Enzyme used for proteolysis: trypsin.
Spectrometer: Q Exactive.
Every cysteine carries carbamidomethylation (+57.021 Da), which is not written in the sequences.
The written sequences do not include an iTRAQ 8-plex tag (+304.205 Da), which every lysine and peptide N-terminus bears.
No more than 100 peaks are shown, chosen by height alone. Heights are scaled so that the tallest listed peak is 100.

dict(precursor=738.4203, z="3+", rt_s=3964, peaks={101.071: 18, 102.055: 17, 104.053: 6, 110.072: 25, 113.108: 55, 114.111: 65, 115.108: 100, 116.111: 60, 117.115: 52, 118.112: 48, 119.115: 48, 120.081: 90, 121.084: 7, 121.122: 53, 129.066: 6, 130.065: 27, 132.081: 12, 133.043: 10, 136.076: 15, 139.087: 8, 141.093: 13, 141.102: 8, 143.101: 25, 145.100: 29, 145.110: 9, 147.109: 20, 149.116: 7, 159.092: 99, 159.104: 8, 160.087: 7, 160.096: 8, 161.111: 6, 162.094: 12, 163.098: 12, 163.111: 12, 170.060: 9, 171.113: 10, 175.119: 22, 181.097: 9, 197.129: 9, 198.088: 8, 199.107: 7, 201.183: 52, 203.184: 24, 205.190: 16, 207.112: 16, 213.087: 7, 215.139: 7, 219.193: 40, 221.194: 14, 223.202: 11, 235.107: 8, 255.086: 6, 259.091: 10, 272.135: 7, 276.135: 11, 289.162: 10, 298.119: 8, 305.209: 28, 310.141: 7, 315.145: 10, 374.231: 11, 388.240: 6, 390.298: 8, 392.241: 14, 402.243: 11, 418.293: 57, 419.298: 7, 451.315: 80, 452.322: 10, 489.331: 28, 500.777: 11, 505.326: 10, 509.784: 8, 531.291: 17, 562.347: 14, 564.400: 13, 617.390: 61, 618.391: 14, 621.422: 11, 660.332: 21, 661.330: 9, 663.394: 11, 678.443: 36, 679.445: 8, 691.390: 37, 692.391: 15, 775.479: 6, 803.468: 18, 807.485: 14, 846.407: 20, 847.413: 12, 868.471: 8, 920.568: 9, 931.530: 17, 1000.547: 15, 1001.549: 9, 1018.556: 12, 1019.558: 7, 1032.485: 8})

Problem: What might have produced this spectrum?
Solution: IAQWQSFQLEGGLK (confident, 99%)

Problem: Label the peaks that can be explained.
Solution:
- reporter, 115.108
- Imm-W, 159.092
- y1, 451.315
- reporter, 114.111
- b3, 617.390
- reporter, 116.111
- b1, 418.293
- reporter, 113.108
- reporter, 121.122
- reporter, 117.115
- reporter, 118.112
- reporter, 119.115
- y4, 678.443
- cleaved tag, 305.209
- b2, 489.331
- Imm-Q, 101.071
- b4, 803.468
- Imm-E, 102.055
- b5, 931.530
- b6-H2O, 1000.547
- y5, 807.485
- b3 isotope, 618.391
- y2, 564.400
- b6, 1018.556
- y3, 621.422
- y1 isotope, 452.322
- y6, 920.568
- b6-H2O isotope, 1001.549
- y4 isotope, 679.445
- Imm-W isotope, 160.096
- a1, 390.298
- b6 isotope, 1019.558
- b1 isotope, 419.298

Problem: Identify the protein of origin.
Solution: Alpha-2-macroglobulin (A2M, P01023), residues 175 to 188.

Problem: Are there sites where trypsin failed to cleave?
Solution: No.